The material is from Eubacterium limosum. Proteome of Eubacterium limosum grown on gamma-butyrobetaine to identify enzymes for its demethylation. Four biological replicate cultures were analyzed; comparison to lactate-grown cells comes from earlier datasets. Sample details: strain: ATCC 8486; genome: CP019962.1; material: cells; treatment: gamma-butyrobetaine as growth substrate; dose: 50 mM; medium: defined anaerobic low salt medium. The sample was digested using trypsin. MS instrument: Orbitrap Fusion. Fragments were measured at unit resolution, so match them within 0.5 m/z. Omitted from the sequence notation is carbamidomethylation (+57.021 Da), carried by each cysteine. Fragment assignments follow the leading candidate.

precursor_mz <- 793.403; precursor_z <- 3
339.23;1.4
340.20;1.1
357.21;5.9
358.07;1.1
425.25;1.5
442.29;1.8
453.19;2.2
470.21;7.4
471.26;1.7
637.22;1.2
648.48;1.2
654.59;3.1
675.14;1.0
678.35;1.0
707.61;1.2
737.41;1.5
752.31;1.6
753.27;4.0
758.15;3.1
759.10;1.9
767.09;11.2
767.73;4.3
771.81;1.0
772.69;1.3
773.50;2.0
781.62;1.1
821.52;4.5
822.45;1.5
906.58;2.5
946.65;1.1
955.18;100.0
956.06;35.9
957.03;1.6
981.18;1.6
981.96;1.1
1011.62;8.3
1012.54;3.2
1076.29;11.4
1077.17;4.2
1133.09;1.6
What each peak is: [(821.52, "y14^2"), (906.58, "y16^2"), (955.18, "y17^2"), (1011.62, "y18^2"), (1076.29, "y19^2"), (357.21, "b3"), (470.21, "b4"), (453.19, "b4-17"), (358.07, "b3 M+1"), (471.26, "b4 M+1")]
Sequences that fit: {"LNEIPGISCVKPDGALYCFPK": "confident"}
Modified residues: only the fixed ones | Elemental formula: C107H168N26O31S2 | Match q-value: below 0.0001